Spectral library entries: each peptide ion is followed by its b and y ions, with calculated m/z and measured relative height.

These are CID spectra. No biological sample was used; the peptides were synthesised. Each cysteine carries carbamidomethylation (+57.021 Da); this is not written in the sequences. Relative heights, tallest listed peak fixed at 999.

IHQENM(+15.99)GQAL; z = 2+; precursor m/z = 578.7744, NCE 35
203.1390  86 [y2]
251.1503  25 [b2]
331.1976  9 [y3]
379.2088  26 [b3]
385.1685  7 [b6++]
388.2191  31 [y4]
413.6793  10 [b7++]
477.7085  339 [b8++]
508.2514  73 [b4]
513.2271  999 [b9++]
522.2324  48 [y9++]
535.2545  37 [y5]
622.2944  42 [b5]
649.2974  66 [y6]
769.3298  96 [b6]
778.3400  10 [y7]
826.3512  34 [b7]
906.3986  38 [y8]
954.4098  316 [b8]
1025.4469  40 [b9]
1043.4575  3 [y9]

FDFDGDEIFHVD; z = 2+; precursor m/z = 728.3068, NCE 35
233.1132  43 [y2]
263.1026  454 [b2]
370.1721  279 [y3]
410.1711  161 [b3]
466.2114  181 [y8++]
517.2405  603 [y4]
525.1980  200 [b4]
582.2195  86 [b5]
597.2591  999 [y10++]
612.2538  411 [b10++]
630.3246  590 [y5]
654.7726  89 [y11++]
661.7880  589 [b11++]
697.2464  295 [b6]
759.3672  128 [y6]
826.2890  303 [b7]
874.3941  33 [y7]
931.4156  971 [y8]
939.3730  197 [b8]
1046.4425  483 [y9]
1086.4415  183 [b9]
1193.5110  325 [y10]
1223.5004  140 [b10]
1308.5378  31 [y11]

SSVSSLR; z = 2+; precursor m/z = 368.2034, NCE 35
175.0713  239 [b2]
175.1190  239 [y1]
274.1397  102 [b3]
281.1714  102 [y5++]
288.2030  37 [y2]
324.6874  38 [y6++]
361.1718  120 [b4]
375.2350  243 [y3]
462.2671  999 [y4]
561.2878  573 [b6]
561.3355  573 [y5]
648.3675  15 [y6]

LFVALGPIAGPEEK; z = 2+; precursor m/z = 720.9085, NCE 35
261.1598  61 [b2]
276.1554  6 [y2]
360.2282  69 [b3]
372.2003  1 [y7++]
405.1980  1 [y3]
420.7267  6 [y8++]
431.2653  148 [b4]
502.2508  109 [y4]
505.7795  14 [y10++]
541.2980  14 [y11++]
544.3494  400 [b5]
559.2722  245 [y5]
590.8323  86 [y12++]
601.3708  308 [b6]
630.3093  141 [y6]
664.3665  17 [y13++]
698.4236  9 [b7]
743.3934  4 [y7]
811.5076  107 [b8]
840.4462  551 [y8]
882.5447  196 [b9]
897.4677  999 [y9]
939.5662  85 [b10]
1010.5517  225 [y10]
1036.6190  6 [b11]
1081.5887  171 [y11]
1165.6616  26 [b12]
1180.6572  74 [y12]
1294.7042  36 [b13]

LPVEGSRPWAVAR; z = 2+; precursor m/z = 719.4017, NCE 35
211.1441  29 [b2]
246.1561  46 [y2]
310.2125  48 [b3]
345.2245  51 [y3]
350.2005  22 [y6++]
370.2085  9 [b7++]
416.2616  67 [y4]
428.2510  14 [y7++]
439.2551  89 [b4]
496.2766  29 [b5]
500.2778  947 [y9++]
511.7745  17 [b9++]
547.2931  96 [b10++]
583.3086  34 [b6]
596.8273  74 [b11++]
602.3409  49 [y5]
614.3333  108 [y11++]
632.3458  104 [b12++]
662.8597  407 [y12++]
699.3937  999 [y6]
739.4097  319 [b7]
836.4625  8 [b8]
855.4948  20 [y7]
942.5268  30 [y8]
999.5483  48 [y9]
1022.5418  45 [b9]
1093.5789  155 [b10]
1128.5908  25 [y10]
1192.6473  155 [b11]
1227.6593  19 [y11]
1263.6844  471 [b12]
1324.7120  4 [y12]

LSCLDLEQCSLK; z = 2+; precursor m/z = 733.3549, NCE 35
260.1969  32 [y2]
347.2289  103 [y3]
361.1540  153 [b3]
439.2260  10 [y7++]
474.2381  129 [b4]
507.2596  381 [y4]
553.2816  29 [y9++]
589.2650  245 [b5]
633.2969  950 [y10++]
635.3181  449 [y5]
676.8129  211 [y11++]
702.3491  300 [b6]
764.3607  654 [y6]
831.3917  202 [b7]
877.4448  510 [y7]
959.4503  142 [b8]
992.4717  999 [y8]
1105.5558  388 [y9]
1119.4810  102 [b9]
1206.5129  72 [b10]
1265.5864  101 [y10]
1319.5970  129 [b11]
1352.6184  25 [y11]

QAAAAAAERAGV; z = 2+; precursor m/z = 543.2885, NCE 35
175.1077  31 [y2]
200.1030  75 [b2]
246.1448  72 [y3]
271.1401  99 [b3]
301.6665  21 [y6++]
337.1850  4 [y7++]
342.1772  110 [b4]
372.7036  36 [y8++]
402.2459  240 [y4]
408.2221  36 [y9++]
413.2143  151 [b5]
420.7198  68 [b9++]
443.7407  34 [y10++]
456.2383  282 [b10++]
479.2592  6 [y11++]
484.7491  373 [b11++]
531.2885  213 [y5]
555.2885  73 [b7]
602.3256  899 [y6]
673.3628  999 [y7]
684.3311  73 [b8]
744.3999  561 [y8]
815.4370  261 [y9]
840.4323  133 [b9]
886.4741  272 [y10]
911.4694  36 [b10]
957.5112  14 [y11]
968.4908  12 [b11]